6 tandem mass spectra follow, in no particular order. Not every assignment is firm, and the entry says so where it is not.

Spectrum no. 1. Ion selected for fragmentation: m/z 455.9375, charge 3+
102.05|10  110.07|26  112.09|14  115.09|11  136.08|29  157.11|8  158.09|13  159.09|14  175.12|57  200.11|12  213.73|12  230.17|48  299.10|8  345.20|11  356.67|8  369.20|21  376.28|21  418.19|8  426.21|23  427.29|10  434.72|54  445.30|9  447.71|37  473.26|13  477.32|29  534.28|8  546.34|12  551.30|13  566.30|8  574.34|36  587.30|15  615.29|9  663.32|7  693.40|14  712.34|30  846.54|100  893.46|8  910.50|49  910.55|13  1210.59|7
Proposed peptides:
1. K(tmt)SEVSETK(tmt) (80%)
2. (tmt)-KSEVSETK(tmt) (10%)
Peak labels for the leading candidate: Imm-E 102.05, intact tag 230.17, y1 376.28, b2-H2O 427.29, b2 445.30, y2 477.32, a3 546.34, b3 574.34, y4 693.40

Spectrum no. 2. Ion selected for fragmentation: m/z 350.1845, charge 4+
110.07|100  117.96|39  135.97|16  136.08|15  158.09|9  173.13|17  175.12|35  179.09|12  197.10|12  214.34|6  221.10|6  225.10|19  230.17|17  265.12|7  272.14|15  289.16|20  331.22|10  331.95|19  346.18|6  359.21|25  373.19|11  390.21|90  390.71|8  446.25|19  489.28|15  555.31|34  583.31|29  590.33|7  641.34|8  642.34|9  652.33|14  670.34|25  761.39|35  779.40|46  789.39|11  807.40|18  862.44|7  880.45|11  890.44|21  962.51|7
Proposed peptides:
1. (tmt)-ESHSHTVTNR isolated at M+1 (99%)
Peak labels: Imm-H 110.07, y1-NH3 158.09, y1 175.12, internal SH-CO 197.10, internal SH 225.10, intact tag 230.17, y2-NH3 272.14, y2 289.16, a1 331.22, b1 359.21, y3-NH3 373.19, y3 390.21, b2 446.25, y4 489.28, a3 555.31, b3 583.31, y5 590.33, a4 642.34, b4-H2O 652.33, b4 670.34, a5 779.40, b5-H2O 789.39, b5 807.40, b6-H2O 890.44

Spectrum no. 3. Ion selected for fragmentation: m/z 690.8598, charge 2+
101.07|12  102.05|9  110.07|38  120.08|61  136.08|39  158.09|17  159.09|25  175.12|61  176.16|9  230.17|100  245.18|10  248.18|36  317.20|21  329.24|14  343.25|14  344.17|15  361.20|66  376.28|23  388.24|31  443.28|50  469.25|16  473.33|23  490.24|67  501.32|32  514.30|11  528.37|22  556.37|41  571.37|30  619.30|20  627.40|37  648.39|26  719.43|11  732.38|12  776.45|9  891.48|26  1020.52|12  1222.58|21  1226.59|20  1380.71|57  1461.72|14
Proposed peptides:
1. (tmt)-SALFAGN(deam)EWR (99%)
Peak labels: Imm-E 102.05, Imm-F 120.08, y1-NH3 158.09, Imm-W 159.09, y1 175.12, intact tag 230.17, b1 317.20, y2-NH3 344.17, y2 361.20, b2 388.24, a3 473.33, y3 490.24, b3 501.32, b4 648.39, b5 719.43, b6 776.45, b7 891.48, b8 1020.52, precursor 1380.71

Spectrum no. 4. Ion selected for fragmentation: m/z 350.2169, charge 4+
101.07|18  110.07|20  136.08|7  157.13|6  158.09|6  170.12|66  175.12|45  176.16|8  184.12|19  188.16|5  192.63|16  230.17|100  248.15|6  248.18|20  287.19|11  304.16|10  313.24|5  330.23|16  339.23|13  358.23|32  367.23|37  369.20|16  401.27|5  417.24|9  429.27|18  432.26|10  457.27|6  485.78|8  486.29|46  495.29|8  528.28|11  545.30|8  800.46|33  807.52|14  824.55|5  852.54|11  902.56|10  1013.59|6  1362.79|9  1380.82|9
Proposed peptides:
1. (tmt)-HQK(tmt)QLER isolated at M+1 (99%)
Peak labels: Imm-Q 101.07, Imm-H 110.07, y1-NH3 158.09, y1 175.12, b1(2+) 184.12, intact tag 230.17, b2(2+) 248.15, y2 304.16, a1 339.23, b1 367.23, y3 417.24, b2 495.29, y4-NH3 528.28, y4 545.30, a3 824.55, b3 852.54, y5 902.56, y6-NH3 1013.59

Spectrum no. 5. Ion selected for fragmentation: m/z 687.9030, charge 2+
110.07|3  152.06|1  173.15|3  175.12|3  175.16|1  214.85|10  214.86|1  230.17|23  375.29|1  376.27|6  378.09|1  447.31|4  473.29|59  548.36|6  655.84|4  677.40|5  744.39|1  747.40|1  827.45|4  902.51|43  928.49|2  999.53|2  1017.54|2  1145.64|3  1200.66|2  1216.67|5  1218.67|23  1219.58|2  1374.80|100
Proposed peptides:
1. K(tmt)DPQETAK(tmt) (90%)
2. (tmt)-KDPQETAK(tmt) (5%)
Peak labels for the leading candidate: intact tag 230.17, y1 376.27, y2 447.31, b2 473.29, y3 548.36, y4 677.40, b5 827.45, y6 902.51, b6 928.49, b7 999.53, y7 1017.54, precursor 1374.80

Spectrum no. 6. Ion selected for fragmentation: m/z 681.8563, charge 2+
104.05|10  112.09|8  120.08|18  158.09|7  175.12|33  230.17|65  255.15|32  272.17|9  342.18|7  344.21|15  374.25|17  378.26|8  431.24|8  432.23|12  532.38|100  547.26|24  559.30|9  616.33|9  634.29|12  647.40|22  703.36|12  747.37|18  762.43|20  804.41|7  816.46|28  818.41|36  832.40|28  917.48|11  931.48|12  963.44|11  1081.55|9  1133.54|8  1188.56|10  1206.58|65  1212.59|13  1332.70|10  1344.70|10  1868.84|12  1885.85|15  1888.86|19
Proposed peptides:
1. (tmt)-SDDSLAVSSPR (99%)
Peak labels: Imm-R-NH3 112.09, y1-NH3 158.09, y1 175.12, intact tag 230.17, y2-NH3 255.15, y2 272.17, y3-NH3 342.18, b2 432.23, b3 547.26, b4 634.29, b5 747.37, y8 816.46, b6 818.41, b7 917.48, y9 931.48

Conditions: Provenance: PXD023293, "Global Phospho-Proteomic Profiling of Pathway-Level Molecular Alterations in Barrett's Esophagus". Origin (species): Homo sapiens. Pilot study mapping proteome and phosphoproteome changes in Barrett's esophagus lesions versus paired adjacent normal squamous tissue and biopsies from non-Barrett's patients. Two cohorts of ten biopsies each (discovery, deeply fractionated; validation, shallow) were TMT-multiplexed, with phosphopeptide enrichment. The proteins had been digested by trypsin. Instrument | Q Exactive HF-X. Fragment peaks have been charge-reduced to 1+ wherever their charge could be determined.